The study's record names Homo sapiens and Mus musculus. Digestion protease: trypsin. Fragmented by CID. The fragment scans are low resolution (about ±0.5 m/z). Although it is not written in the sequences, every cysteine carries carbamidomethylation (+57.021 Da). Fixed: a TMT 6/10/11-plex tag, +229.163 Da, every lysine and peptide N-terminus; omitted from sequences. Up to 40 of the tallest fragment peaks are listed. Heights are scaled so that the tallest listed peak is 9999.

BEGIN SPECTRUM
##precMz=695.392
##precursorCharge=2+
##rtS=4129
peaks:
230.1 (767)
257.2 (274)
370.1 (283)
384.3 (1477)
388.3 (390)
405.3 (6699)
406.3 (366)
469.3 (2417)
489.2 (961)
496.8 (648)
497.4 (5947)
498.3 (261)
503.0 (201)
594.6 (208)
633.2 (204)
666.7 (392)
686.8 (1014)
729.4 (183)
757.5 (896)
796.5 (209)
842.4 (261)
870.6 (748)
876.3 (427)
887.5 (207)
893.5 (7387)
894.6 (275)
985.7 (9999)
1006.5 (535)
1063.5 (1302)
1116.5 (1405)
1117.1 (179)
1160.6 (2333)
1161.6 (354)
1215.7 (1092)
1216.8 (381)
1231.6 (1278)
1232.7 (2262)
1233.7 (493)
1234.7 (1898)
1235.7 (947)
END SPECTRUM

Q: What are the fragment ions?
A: 405.3: y3 +MVR; 796.5: y6 +YLD; 893.5: y7 +P; 1006.5: y8 +L; 1063.5: y9 +G; 384.3: b2 +PG; 497.4: b3 +L; 594.6: b4 +P; 757.5: b5 +Y; 870.6: b6 +L; 985.7: b7 +D; 1116.5: b8 +M; 1215.7: b9 +V; 257.2: y2-NH3; 388.3: y3-NH3; 469.3: a3; 729.4: a5; 406.3: y3 isotope; 498.3: b3 isotope; 894.6: y7 isotope; 1216.8: b9 isotope

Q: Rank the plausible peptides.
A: PGLPYLDMVR
ID confidence: confident